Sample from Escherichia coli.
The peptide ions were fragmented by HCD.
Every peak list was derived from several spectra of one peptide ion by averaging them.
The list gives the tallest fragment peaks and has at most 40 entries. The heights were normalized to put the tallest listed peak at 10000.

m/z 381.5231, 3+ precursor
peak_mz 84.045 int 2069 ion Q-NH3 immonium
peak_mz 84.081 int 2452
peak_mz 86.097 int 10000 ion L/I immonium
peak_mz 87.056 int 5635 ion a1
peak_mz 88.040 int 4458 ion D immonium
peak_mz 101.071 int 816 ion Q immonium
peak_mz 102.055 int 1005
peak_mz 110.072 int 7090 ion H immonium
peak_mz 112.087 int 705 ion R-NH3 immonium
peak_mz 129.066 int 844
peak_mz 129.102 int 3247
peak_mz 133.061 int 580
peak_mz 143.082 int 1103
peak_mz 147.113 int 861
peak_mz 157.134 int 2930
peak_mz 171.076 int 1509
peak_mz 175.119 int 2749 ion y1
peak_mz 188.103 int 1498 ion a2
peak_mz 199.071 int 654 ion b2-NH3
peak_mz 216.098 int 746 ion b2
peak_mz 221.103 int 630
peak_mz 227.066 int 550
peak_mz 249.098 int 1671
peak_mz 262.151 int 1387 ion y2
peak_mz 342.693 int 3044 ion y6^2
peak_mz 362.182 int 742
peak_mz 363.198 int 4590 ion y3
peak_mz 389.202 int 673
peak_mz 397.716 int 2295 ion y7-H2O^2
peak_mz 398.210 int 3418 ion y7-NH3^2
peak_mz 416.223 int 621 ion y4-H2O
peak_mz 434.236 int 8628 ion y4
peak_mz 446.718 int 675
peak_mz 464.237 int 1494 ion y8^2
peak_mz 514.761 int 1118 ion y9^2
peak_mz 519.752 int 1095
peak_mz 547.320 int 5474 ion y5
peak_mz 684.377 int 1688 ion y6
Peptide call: NTDQHLATSR
Estimated confidence: 99%
Molecular formula: C45H75N17O18 | Matched intensity: 77% | Bonds covered: 8 of 9 | Protein's organism: Escherichia coli